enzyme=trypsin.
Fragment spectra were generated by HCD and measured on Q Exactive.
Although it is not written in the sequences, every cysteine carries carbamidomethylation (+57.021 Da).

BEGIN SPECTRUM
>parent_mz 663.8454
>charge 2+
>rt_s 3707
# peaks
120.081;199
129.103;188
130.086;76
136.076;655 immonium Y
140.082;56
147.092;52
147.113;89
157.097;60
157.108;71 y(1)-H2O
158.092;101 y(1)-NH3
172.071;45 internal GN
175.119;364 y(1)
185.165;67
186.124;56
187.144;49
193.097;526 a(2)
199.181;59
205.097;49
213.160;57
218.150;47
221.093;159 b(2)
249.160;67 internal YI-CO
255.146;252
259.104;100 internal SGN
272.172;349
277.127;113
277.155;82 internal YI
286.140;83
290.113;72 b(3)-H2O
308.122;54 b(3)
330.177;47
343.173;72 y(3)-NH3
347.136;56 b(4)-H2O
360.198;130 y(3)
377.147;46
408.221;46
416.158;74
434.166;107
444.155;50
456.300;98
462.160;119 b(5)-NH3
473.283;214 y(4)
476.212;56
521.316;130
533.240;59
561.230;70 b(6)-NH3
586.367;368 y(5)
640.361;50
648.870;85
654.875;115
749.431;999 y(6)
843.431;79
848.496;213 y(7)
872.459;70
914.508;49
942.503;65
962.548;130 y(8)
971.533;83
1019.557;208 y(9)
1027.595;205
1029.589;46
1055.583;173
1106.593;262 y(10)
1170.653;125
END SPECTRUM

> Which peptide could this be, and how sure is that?
GYSGNVYIINAR (0.99)